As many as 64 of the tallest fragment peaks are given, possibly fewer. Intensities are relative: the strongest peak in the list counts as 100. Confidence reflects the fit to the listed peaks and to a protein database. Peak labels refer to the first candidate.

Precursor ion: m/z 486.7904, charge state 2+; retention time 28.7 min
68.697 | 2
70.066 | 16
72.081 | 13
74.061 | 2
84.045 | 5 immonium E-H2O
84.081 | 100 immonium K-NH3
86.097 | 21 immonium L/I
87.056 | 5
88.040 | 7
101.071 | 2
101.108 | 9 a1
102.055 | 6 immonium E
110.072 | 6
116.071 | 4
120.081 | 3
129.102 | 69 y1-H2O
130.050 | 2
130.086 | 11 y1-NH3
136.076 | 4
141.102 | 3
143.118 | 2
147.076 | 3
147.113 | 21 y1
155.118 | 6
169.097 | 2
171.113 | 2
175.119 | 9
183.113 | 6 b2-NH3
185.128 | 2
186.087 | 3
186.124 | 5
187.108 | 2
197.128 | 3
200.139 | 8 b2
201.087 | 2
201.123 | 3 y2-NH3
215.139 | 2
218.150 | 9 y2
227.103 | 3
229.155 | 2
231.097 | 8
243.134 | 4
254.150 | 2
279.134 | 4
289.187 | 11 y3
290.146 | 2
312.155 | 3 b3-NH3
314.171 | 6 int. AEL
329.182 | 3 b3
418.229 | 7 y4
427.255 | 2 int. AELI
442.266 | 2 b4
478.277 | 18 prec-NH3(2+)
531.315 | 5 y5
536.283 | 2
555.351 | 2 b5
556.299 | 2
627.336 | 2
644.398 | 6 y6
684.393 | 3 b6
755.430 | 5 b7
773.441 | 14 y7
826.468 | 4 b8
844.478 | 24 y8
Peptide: KAELIEAAK
Probability: 99%
Modified residues: none
Elemental formula: C43H77N11O14
Mass error: +1.1 ppm
Intensity explained: 72%
Cleavages seen: 8 of 8
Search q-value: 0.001
Source protein: DAF-16/FOXO Controlled, germline Tumor affecting (dct-16, Q9XX57)
Protein positions: 80-88

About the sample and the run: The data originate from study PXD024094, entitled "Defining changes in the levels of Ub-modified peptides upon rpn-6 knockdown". Organism(s): Caenorhabditis elegans. Sample conditions: material: whole worms; genotype: wild type; time: day 5 of adulthood; extract: diGly (K-ε-GG) peptide enrichment; treatment: vector RNAi (control). The enzyme used for digestion was trypsin. Instrument = Q Exactive HF; fragmentation = HCD.